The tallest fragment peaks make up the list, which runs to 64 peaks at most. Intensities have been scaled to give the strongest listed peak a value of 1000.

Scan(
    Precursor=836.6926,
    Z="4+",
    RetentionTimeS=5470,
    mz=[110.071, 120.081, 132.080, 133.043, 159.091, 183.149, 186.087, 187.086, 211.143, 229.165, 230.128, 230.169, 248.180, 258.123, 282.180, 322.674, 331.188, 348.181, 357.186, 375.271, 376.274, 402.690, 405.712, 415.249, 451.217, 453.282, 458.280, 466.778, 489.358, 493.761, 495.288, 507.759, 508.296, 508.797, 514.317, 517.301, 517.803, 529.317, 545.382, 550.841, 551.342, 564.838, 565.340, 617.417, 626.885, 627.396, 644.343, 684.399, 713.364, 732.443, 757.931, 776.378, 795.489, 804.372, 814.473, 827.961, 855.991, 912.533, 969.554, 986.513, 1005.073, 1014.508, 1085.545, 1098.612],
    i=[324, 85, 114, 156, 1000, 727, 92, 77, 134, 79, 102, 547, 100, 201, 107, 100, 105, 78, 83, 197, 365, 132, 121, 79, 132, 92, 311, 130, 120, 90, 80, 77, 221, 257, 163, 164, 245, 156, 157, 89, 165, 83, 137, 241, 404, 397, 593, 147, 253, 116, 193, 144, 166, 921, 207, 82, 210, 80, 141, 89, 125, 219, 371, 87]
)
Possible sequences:
#1 (tmt)-K(succ)ADC(cam)PIAWANLM(ox)LFDYK(tmt)DQLK(tmt), 70%
#2 (tmt)-K(succ)ADC(cam)PIAW(ox)ANLMLFDYK(tmt)DQLK(tmt), 20%
The doubt is over which residue is modified.
Marked peaks under the best match: 120.081 -> imm F, 133.043 -> imm C(cam), 159.091 -> imm W, 183.149 -> internal PI-CO, 186.087 -> internal AN, 211.143 -> internal PI, 230.128 -> internal AW-CO, 230.169 -> intact tag, 258.123 -> internal AW, 282.180 -> internal PIA, 322.674 -> b3^2+, 376.274 -> y1, 402.690 -> b4^2+, 451.217 -> b5^2+, 458.280 -> b1, 489.358 -> y2, 507.759 -> b6^2+, 529.317 -> b2, 617.417 -> y3, 626.885 -> y6^2+, 644.343 -> b3, 684.399 -> y7^2+, 732.443 -> y4, 757.931 -> y8^2+, 776.378 -> a4, 804.372 -> b4, 814.473 -> y9^2+, 986.513 -> a6, 1014.508 -> b6, 1085.545 -> b7

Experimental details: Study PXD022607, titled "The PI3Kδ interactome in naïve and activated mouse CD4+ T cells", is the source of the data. Sample source (organism): Mus musculus. Recorded for this sample: material: CD4+ T cell blasts; extract: streptavidin affinity purification; mixed: p110δ-AviTag vs control pull-down, unstimulated vs TCR-stimulated. The protein sample was treated with trypsin for digestion. The measurements used Q Exactive Plus as the mass spectrometer and HCD for fragmentation.